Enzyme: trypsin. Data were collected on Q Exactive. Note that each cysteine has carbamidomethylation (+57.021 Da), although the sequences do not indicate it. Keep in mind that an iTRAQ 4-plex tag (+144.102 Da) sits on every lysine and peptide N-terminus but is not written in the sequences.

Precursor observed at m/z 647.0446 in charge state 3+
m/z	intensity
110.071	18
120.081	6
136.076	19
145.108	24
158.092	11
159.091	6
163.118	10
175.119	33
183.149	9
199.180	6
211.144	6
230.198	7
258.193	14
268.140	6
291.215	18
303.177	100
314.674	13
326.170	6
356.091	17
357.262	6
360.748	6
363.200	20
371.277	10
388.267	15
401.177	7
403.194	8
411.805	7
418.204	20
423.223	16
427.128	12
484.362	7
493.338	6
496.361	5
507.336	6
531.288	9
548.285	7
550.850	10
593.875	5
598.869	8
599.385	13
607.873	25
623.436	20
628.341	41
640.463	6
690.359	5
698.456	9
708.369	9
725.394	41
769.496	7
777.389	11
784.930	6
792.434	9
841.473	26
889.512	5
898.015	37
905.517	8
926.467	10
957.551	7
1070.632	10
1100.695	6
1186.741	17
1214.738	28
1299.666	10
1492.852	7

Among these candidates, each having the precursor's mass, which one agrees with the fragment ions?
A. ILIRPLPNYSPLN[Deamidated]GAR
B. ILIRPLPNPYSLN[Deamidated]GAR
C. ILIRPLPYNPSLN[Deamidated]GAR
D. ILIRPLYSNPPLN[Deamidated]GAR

Final answer: D, ILIRPLYSNPPLN[Deamidated]GAR. b and y ions matched to peaks: 13 for A, 11 for B, 11 for C and 21 for D.

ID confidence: firm
Fragment assignments: imm. Y = 136.08, whole tag = 145.11, y1-NH3 = 158.09, y1 = 175.12, internal PL-CO = 183.15, internal PL = 211.14, a1 = 230.20, b1 = 258.19, y3 = 303.18, y6++ = 314.67, internal PLN[Deamidated] = 326.17, b5-NH3++ = 360.75, y7++ = 363.20, b2 = 371.28, y4-NH3 = 401.18, y4 = 418.20, internal PPLN[Deamidated] = 423.22, b3 = 484.36, b7++ = 507.34, y5 = 531.29, b8++ = 550.85, b9-H2O++ = 598.87, b9++ = 607.87, b4-NH3 = 623.44, y6 = 628.34, b4 = 640.46, y7-NH3 = 708.37, y7 = 725.39, y14++ = 784.93, y15++ = 841.47, y9 = 926.47, b8 = 1100.70, a9 = 1186.74, b9 = 1214.74, y12 = 1299.67